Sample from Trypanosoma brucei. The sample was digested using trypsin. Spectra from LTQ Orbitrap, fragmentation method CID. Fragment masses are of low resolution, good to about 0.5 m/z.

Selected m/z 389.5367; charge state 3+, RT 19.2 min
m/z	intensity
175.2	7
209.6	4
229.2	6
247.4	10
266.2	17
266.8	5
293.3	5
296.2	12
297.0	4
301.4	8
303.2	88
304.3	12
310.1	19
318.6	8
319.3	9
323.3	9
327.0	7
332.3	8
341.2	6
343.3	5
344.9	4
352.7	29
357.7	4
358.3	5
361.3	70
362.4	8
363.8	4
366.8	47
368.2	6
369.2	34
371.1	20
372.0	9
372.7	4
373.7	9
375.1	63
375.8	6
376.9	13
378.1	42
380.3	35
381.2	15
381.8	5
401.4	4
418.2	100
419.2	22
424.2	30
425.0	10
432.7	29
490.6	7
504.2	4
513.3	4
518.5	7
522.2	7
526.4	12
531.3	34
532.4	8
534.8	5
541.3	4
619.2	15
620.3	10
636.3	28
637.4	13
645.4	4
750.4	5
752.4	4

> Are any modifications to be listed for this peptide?
No, there is none to report.

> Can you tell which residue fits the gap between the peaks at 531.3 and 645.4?
The gap comes to 114.1. The residue that fits is asparagine (N), residue mass 114.0.

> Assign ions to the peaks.
175.2 y1, 303.2 y2, 418.2 y3, 531.3 y4, 266.2 y4(2+), 645.4 y5, 323.3 y5(2+), 522.2 b5, 636.3 b6, 318.6 b6(2+), 375.1 b7(2+), 432.7 b8(2+), 419.2 y3 M+1, 532.4 y4 M+1, 637.4 b6 M+1

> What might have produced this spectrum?
AAHELNIDQR (99%)